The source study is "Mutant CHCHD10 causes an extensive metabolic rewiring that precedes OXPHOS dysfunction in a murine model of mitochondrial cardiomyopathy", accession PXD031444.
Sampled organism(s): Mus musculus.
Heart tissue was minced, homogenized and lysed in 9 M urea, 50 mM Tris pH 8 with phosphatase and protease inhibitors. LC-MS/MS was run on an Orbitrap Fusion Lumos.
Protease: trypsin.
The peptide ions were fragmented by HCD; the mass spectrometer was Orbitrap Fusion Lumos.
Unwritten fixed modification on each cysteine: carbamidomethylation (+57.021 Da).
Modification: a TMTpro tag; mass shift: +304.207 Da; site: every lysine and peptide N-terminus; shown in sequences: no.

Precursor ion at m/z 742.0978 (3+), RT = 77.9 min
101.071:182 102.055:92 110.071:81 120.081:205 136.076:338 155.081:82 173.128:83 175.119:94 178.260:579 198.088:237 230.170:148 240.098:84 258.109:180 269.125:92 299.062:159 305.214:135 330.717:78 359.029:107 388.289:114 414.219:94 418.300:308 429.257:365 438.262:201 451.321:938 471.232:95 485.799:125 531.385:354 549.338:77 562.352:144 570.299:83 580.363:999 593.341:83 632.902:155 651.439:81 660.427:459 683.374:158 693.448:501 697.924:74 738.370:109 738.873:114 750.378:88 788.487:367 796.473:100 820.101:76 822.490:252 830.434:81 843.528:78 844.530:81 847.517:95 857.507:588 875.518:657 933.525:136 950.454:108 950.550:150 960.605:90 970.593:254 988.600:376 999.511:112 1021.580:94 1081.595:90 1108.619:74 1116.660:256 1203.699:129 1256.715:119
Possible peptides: {"LLEQSIQSAQEIEK": "99%"}
Modified residues: only the fixed ones | Elemental formula: C85[13C]14H168N20[15N]4O32 | Precursor mass error: +4.9 ppm | Matched intensity: 61% | Bond coverage: 13 of 13 | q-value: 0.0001 | Source protein: Dystrophin (Dmd, P11531)
Fragment matches:
101.071 182 Imm-Q
102.055 92 Imm-E
110.071 81 none
120.081 205 none
136.076 338 none
155.081 82 none
173.128 83 none
175.119 94 none
178.260 579 none
198.088 237 none
230.170 148 none
240.098 84 EQ-H2O internal
258.109 180 EQ internal
269.125 92 none
299.062 159 none
305.214 135 cleaved tag
330.717 78 none
359.029 107 none
388.289 114 none
414.219 94 none
418.300 308 b1+
429.257 365 none
438.262 201 none
451.321 938 y1+
471.232 95 none
485.799 125 none
531.385 354 b2+
549.338 77 none
562.352 144 y2-H2O+
570.299 83 none
580.363 999 y2+
593.341 83 none
632.902 155 none
651.439 81 none
660.427 459 b3+
683.374 158 none
693.448 501 y3+
697.924 74 none
738.370 109 none
738.873 114 none
750.378 88 none
788.487 367 b4+
796.473 100 none
820.101 76 none
822.490 252 y4+
830.434 81 none
843.528 78 none
844.530 81 none
847.517 95 a5+
857.507 588 b5-H2O+
875.518 657 b5+
933.525 136 y5-NH3+
950.454 108 none
950.550 150 y5+
960.605 90 a6+
970.593 254 b6-H2O+
988.600 376 b6+
999.511 112 none
1021.580 94 y6+
1081.595 90 none
1108.619 74 y7+
1116.660 256 b7+
1203.699 129 b8+
1256.715 119 b9-H2O+